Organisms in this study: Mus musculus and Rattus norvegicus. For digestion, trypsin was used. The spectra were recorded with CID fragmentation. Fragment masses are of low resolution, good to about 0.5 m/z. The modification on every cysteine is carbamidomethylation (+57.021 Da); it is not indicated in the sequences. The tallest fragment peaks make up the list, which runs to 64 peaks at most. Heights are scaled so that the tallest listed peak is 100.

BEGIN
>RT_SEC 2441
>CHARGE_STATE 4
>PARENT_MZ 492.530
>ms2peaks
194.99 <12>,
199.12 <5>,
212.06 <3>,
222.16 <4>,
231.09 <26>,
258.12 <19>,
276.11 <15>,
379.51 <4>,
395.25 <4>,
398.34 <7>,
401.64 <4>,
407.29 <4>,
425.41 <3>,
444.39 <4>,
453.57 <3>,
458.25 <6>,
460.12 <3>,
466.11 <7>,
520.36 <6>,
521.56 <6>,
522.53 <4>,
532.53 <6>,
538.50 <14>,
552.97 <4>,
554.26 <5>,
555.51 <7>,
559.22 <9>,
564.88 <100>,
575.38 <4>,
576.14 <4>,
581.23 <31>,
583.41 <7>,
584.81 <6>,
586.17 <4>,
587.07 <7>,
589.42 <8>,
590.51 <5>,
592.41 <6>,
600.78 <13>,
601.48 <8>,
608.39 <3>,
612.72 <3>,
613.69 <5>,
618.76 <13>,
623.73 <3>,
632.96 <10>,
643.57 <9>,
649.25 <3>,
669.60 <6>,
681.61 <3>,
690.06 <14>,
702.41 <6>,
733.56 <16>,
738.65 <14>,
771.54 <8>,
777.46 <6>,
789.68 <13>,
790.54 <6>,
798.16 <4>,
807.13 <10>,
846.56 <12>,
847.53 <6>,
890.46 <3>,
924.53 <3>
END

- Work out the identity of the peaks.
  199.12 -> a2, 258.12 -> y2-H2O, 276.11 -> y2, 458.25 -> b8++, 538.50 -> y13+++, 554.26 -> y4, 564.88 -> b14+++, 581.23 -> y14+++, 583.41 -> y9++, 589.42 -> b5, 618.76 -> y15+++, 632.96 -> y10++, 643.57 -> b11++, 690.06 -> y11++, 738.65 -> y12++, 777.46 -> y6-H2O, 807.13 -> y13++, 846.56 -> b14++, 924.53 -> y7

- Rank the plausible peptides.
  LLKHPNVIQELKYDEK, 99%

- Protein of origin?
  Metal transporter CNNM2 (Cnnm2, Q3TWN3, Mus musculus), residues 652 to 667 (not unique: other genes encoding it, 1).

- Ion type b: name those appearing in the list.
  b5, b8, b11 and b14.

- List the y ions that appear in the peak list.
  y2, y4, y7, y9, y10, y11, y12, y13, y14 and y15.